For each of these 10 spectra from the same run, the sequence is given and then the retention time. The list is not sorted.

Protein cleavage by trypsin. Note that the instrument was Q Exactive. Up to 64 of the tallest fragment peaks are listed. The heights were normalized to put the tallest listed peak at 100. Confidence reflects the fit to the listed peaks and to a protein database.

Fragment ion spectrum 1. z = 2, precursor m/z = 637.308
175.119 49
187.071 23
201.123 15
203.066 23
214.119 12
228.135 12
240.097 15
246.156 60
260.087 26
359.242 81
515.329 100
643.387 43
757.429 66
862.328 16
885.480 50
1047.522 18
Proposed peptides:
1. SDGEQNQGVIAR | 0.99
Peak annotations: 515.329 y5, 359.242 y3, 757.429 y7, 246.156 y2, 885.480 y8, 175.119 y1, 643.387 y6, 260.087 b3, 187.071 GE internal, 203.066 b2
tR = 26.5 min

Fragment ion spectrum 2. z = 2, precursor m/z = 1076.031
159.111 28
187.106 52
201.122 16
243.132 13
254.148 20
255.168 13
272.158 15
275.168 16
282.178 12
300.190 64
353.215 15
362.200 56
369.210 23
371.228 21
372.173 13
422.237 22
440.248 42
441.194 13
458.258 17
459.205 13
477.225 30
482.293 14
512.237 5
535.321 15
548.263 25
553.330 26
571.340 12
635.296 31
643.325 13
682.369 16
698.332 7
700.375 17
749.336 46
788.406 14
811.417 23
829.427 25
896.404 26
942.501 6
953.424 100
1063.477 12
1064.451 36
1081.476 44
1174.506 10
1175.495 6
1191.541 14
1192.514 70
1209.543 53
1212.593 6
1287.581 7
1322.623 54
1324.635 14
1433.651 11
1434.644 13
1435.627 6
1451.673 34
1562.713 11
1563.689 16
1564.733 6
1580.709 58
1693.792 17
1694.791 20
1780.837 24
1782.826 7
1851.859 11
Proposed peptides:
1. SVLASLEEIQQGFNSADSGAK | 0.99
Peak annotations: 953.424 y10, 1192.514 y12-NH3, 300.190 b3, 1580.709 y15, 362.200 y4, 1322.623 y13, 1209.543 y12, 187.106 b2, 749.336 y8, 1081.476 y11, 440.248 b5-H2O, 1064.451 y11-NH3, 1451.673 y14, 635.296 y7, 477.225 y5, 159.111 a2, 553.330 b6-H2O, 896.404 y9, 548.263 y6, 829.427 b8, 1780.837 y17, 811.417 b8-H2O, 371.228 b4, 1694.791 y16 iso1, 254.148 LAS-H2O internal, 1693.792 y16, 458.258 b5, 700.375 b7, 201.122 y2-NH3, 275.168 y3, 1563.689 y15-NH3, 682.369 b7-H2O, 272.158 LAS internal, 353.215 b4-H2O, 1191.541 y12-H2O, 243.132 LE internal, 372.173 LEE internal, 459.205 SLEE internal, 1434.644 y14-NH3, 282.178 b3-H2O, 1063.477 y11-H2O, 571.340 b6, 1851.859 y18, 1433.651 y14-H2O, 1562.713 y15-H2O, 942.501 b9
tR = 136.4 min

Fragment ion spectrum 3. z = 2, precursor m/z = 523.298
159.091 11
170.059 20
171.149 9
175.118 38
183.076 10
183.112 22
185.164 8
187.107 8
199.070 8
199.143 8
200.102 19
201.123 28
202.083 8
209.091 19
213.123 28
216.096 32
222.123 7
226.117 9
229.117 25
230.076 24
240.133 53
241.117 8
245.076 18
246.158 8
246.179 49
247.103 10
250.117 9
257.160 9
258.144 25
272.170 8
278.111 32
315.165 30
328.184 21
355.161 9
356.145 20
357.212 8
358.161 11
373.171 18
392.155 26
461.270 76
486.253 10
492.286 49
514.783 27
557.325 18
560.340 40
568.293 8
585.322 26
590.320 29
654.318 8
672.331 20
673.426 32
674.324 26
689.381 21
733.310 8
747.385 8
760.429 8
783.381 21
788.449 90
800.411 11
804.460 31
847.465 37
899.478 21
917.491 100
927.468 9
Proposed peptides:
1. KEDLVSQVK | 0.99
Peak annotations: 917.491 y8, 788.449 y7, 461.270 y4, 240.133 b2-H2O, 246.179 y2, 560.340 y5, 673.426 y6, 216.096 SQ internal, 315.165 VSQ internal, 201.123 DL-CO internal, 514.783 precursor-NH3++, 585.322 b5, 258.144 b2, 229.117 DL internal, 899.478 b8, 328.184 DLV internal, 783.381 b7-NH3, 356.145 b3-NH3, 245.076 ED internal, 373.171 b3, 557.325 a5, 358.161 EDL internal, 800.411 b7, 486.253 b4, 355.161 b3-H2O, 241.117 b2-NH3, 187.107 VS internal, 568.293 b5-NH3, 357.212 y3-NH3
tR = 34.5 min

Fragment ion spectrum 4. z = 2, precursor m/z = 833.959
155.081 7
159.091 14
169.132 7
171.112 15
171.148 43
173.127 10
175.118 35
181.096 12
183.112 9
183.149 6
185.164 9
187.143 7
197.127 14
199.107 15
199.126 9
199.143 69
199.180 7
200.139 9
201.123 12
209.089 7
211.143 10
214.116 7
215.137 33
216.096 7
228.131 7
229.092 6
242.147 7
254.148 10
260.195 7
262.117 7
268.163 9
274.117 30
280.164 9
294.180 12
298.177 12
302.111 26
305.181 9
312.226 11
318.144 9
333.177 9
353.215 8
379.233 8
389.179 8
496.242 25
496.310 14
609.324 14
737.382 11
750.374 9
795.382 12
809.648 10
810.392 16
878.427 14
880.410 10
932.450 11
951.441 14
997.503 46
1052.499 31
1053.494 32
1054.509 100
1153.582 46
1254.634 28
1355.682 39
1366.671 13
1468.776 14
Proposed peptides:
1. VVLTTVGPYQIYGEK | 0.99
Peak annotations: 1054.509 y9, 199.143 b2, 1153.582 y10, 997.503 y8, 171.148 a2, 1355.682 y12, 215.137 LT internal, 1254.634 y11, 496.242 y4, 496.310 b5-H2O, 1468.776 y13, 197.127 LT-H2O internal, 609.324 y5, 201.123 TV internal, 737.382 y6, 312.226 b3, 173.127 TV-CO internal, 254.148 VGP internal, 183.112 TV-H2O internal, 318.144 GPY internal, 333.177 y3, 389.179 PYQ internal, 242.147 QI internal, 155.081 GP internal, 187.143 LT-CO internal
tR = 100.6 min

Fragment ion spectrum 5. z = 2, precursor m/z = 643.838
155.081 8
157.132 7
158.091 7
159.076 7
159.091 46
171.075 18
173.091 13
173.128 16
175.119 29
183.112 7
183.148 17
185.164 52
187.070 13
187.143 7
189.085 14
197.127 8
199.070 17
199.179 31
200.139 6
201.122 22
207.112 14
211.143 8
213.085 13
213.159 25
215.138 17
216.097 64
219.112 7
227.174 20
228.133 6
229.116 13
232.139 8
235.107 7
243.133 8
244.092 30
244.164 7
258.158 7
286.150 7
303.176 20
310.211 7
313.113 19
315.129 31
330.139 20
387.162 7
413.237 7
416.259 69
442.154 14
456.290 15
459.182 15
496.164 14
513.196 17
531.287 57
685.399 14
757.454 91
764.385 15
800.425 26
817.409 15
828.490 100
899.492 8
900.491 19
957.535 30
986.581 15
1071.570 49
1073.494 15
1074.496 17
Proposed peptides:
1. TNNEAIIDIAGR | 0.99
Peak annotations: 828.490 y8, 757.454 y7, 416.259 y4, 216.097 b2, 531.287 y5, 1071.570 y10, 199.179 II-CO internal, 315.129 NEA internal, 957.535 y9, 244.092 NE internal, 175.119 y1, 201.122 ID-CO internal, 303.176 y3, 330.139 b3, 227.174 II internal, 313.113 b3-NH3, 199.070 b2-NH3, 513.196 b5-NH3, 459.182 b4, 442.154 b4-NH3, 229.116 ID internal, 232.139 y2, 286.150 y3-NH3, 158.091 y1-NH3, 413.237 AIID internal
tR = 78.3 min

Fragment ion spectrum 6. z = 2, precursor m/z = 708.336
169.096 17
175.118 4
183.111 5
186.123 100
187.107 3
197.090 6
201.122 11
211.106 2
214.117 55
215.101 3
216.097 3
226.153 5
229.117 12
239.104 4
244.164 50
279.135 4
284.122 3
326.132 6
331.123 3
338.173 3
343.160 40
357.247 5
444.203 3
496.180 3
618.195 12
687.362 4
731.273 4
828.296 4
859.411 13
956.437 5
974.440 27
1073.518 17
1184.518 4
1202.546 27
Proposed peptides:
1. NVEVDGDSNEIPK | 0.99
Peak annotations: 186.123 a2, 214.117 b2, 244.164 y2, 343.160 b3, 974.440 y9, 1202.546 y11, 859.411 y8, 229.117 VE internal, 201.122 VE-CO internal, 197.090 b2-NH3, 326.132 b3-NH3, 357.247 y3, 226.153 y2-H2O, 687.362 y6, 444.203 SNEI internal, 331.123 SNE internal, 187.107 VD-CO internal, 215.101 VD internal, 211.106 VE-H2O internal
tR = 53.1 min

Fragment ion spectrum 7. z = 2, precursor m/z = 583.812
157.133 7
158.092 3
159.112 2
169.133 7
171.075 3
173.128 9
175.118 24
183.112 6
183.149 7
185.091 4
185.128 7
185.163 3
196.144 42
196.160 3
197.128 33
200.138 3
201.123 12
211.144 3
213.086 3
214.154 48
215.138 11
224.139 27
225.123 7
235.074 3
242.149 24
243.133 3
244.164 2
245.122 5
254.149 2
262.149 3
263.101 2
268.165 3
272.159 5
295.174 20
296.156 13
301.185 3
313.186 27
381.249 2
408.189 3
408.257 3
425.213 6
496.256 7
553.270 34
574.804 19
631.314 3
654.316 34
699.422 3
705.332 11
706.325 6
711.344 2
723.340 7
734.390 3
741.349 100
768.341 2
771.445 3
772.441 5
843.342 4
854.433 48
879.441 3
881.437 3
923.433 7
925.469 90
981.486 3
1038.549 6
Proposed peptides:
1. QLALSTGAYSR | 0.99
Peak annotations: 741.349 y7, 925.469 y9, 214.154 a2, 854.433 y8, 654.316 y6, 553.270 y5, 313.186 b3, 224.139 b2-H2O, 242.149 b2, 175.118 y1, 295.174 b3-H2O, 574.804 precursor-H2O++, 296.156 b3-NH3, 201.123 LS internal, 173.128 LS-CO internal, 225.123 b2-NH3, 723.340 y7-H2O, 157.133 LA-CO internal, 185.128 LA internal, 1038.549 y10, 425.213 y3, 183.112 LS-H2O internal, 245.122 y2-NH3, 272.159 ALS internal, 158.092 y1-NH3, 262.149 y2, 408.257 b4-H2O, 408.189 y3-NH3, 254.149 ALS-H2O internal
tR = 61.1 min

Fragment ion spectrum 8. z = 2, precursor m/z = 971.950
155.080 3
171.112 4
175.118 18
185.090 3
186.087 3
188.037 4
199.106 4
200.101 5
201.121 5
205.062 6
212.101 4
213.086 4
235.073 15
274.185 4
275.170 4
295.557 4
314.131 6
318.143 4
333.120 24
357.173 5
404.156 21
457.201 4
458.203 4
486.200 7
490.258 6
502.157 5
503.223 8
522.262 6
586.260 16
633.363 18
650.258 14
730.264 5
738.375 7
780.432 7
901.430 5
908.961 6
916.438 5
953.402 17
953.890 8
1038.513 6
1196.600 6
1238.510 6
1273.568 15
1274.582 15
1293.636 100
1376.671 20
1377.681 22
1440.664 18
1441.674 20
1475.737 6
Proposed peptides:
1. GM[+15.9949]QAVM[+15.9949]PSAEEFPYVVR | 0.90
Peak annotations: 1293.636 y11, 333.120 b3, 1377.681 y12-CH4SO iso1, 404.156 b4, 1376.671 y12-CH4SO, 1441.674 y12 iso1, 1440.664 y12, 175.118 y1, 633.363 y5, 586.260 b6-CH4SO, 650.258 b6, 503.223 b5, 780.432 y6, 486.200 b5-NH3, 1475.737 y13-CH4SO, 205.062 b2, 1196.600 y10, 1038.513 y8, 200.101 QA internal, 171.112 AV internal, 318.143 AVM[+15.9949] internal, 274.185 y2, 185.090 PS internal
tR = 94.6 min

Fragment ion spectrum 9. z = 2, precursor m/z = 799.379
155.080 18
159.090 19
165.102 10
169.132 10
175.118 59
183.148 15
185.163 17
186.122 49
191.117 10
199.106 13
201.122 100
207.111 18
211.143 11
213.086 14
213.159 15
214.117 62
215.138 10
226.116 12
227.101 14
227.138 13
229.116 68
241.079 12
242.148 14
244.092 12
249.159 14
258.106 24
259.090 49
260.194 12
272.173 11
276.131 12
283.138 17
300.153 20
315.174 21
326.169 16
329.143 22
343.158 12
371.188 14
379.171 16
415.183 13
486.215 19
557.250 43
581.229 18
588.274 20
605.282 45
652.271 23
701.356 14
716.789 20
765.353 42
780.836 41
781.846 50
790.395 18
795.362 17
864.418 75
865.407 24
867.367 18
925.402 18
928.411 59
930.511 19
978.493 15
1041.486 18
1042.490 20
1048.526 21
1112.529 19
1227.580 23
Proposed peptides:
1. DIADAAIYLASDM[+15.9949]GR | 0.99
Peak annotations: 201.122 a2, 864.418 y8-CH4SO, 229.116 b2, 175.118 y1, 928.411 y8, 557.250 b6, 765.353 y7, 258.106 ADA internal, 652.271 y6, 329.143 ADAA internal, 1048.526 y10-CH4SO, 315.174 y3-CH4SO, 300.153 b3, 1042.490 y9 iso1, 1112.529 y10, 486.215 b5, 1041.486 y9, 581.229 y5, 379.171 y3, 701.356 y7-CH4SO, 371.188 IADA internal, 415.183 b4
tR = 113.6 min

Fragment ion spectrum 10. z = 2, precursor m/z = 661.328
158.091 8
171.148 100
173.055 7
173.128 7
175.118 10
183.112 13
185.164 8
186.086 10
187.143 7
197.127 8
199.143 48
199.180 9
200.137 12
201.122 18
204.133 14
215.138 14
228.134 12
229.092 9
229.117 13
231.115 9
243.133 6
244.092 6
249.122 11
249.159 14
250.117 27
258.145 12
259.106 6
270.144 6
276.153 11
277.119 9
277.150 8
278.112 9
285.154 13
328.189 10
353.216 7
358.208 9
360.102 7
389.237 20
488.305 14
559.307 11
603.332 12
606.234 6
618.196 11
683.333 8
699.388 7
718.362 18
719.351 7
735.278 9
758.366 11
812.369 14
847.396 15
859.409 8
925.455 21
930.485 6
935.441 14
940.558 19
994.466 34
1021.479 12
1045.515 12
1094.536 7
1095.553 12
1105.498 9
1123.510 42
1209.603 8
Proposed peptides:
1. VVEFEDDVIEK | 0.99
Peak annotations: 171.148 a2, 199.143 b2, 1123.510 y9, 994.466 y8, 389.237 y3, 718.362 y6, 847.396 y7, 488.305 y4, 258.145 y2-H2O, 603.332 y5, 276.153 y2, 328.189 b3, 1105.498 y9-H2O, 360.102 EDD internal
tR = 82.0 min